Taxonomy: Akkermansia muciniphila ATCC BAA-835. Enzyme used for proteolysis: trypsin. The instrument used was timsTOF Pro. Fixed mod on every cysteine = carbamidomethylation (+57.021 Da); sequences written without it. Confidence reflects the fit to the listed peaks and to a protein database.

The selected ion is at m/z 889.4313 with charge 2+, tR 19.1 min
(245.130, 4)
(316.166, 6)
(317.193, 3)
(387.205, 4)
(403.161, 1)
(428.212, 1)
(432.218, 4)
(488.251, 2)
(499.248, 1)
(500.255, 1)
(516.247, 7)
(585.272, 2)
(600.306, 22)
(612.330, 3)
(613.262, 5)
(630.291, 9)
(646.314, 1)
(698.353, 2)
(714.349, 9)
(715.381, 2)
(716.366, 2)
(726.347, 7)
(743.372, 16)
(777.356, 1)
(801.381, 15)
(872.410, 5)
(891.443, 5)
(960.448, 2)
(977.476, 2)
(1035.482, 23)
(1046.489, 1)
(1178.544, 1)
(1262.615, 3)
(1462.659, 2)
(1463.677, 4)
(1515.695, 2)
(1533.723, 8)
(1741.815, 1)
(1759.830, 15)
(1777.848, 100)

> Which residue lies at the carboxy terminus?
R = arginine.

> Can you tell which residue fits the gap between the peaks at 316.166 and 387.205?
Difference 71.039, in line with alanine (A) (residue mass 71.037).

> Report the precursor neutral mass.
Neutral mass: 1776.848 Da; formula: (m/z − 1.00728) × 2.

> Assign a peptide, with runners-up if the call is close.
LMAAENLFSSNPADAAR
Reliability: 0.99
Lower-ranked matches: none found

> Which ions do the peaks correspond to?
317.19 [y3], 432.22 [y4], 600.31 [y6], 714.35 [y7], 801.38 [y8], 1035.48 [y10], 1262.62 [y12], 1533.72 [y15], 245.13 [b2], 316.17 [b3], 387.21 [b4], 516.25 [b5], 630.29 [b6], 743.37 [b7], 977.48 [b9], 1178.54 [b11], 613.26 [b6-17], 726.35 [b7-17], 960.45 [b9-17], 1046.49 [b10-18], 488.25 [a5], 715.38 [a7], 1777.85 [precursor], 403.16 [MAAE internal], 428.21 [AENL internal]

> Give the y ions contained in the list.
y3, y4, y6, y7, y8, y10, y12 and y15.

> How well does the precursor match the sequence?
Expected m/z 889.4305; deviation +0.9 ppm.

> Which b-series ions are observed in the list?
b2, b3, b4, b5, b6, b7, b9 and b11.